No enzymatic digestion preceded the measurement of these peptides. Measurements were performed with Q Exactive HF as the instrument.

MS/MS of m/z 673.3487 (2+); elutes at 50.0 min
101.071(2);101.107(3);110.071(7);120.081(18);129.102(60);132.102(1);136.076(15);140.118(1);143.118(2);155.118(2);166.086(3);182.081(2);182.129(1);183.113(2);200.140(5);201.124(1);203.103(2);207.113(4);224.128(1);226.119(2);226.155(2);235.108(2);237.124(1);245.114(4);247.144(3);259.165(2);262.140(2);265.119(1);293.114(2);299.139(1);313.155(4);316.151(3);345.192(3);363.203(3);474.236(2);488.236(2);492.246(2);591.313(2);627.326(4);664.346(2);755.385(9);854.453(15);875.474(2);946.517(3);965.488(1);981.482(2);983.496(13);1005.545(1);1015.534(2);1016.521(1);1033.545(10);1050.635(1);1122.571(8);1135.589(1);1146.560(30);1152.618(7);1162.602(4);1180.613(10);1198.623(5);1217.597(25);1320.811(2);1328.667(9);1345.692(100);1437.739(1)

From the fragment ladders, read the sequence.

With a charge of 2+, the precursor at m/z 673.3487 amounts to 1344.683 Da as a neutral molecule.

With water plus a proton (19.018) as the starting point, the y ladder from the C-terminus reads:
y1 166.086: +147.068 = F
y2 313.155: +147.069 = F
y ion 627.326: +314.171 = a gap that may be K + W (this step gives no order)
y ion 755.385: +128.059 = Q
y ion 854.453: +99.068 = V
y ion 983.496: +129.043 = E
y ion 1146.560: +163.064 = Y
y ion 1217.597: +71.037 = A
From the last y ion up to MH+: 128.09 = K

The b series goes from the N-terminus, and its starting value is a proton (1.007):
b2 200.140: +199.133 = a gap that may be A + K (this step gives no order)
b3 363.203: +163.063 = Y
b4 492.246: +129.043 = E
b5 591.313: +99.067 = V
b7 875.474: +284.161 = a gap that may be Q + R (this step gives no order)
b8 946.517: +71.043 = A
b9 1033.545: +87.028 = S
b10 1180.613: +147.068 = F
End of the b ladder to MH+ - H2O: 147.07 = F

From b 875.474, y 627.326 and the neutral mass: 156.10 = R

Match: KAYEVQRASFF, calculated mass 1344.683 Da.

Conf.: 0.99
Annotation:
m/z 101.07: Q immonium
m/z 101.11: a1
m/z 120.08: F immonium
m/z 136.08: Y immonium
m/z 166.09: y1
m/z 182.13: b2-H2O
m/z 183.11: b2-NH3
m/z 200.14: b2
m/z 207.11: internal AY-CO
m/z 235.11: internal AY
m/z 265.12: internal YE-CO
m/z 293.11: internal YE
m/z 313.16: y2
m/z 345.19: b3-H2O
m/z 363.20: b3
m/z 474.24: b4-H2O
m/z 492.25: b4
m/z 591.31: b5
m/z 627.33: y5
m/z 664.35: precursor-H2O++
m/z 755.39: y6
m/z 854.45: y7
m/z 875.47: b7
m/z 946.52: b8
m/z 965.49: y8-H2O
m/z 983.50: y8
m/z 1005.55: a9
m/z 1015.53: b9-H2O
m/z 1016.52: b9-NH3
m/z 1033.55: b9
m/z 1146.56: y9
m/z 1152.62: a10
m/z 1162.60: b10-H2O
m/z 1180.61: b10
m/z 1217.60: y10
m/z 1345.69: precursor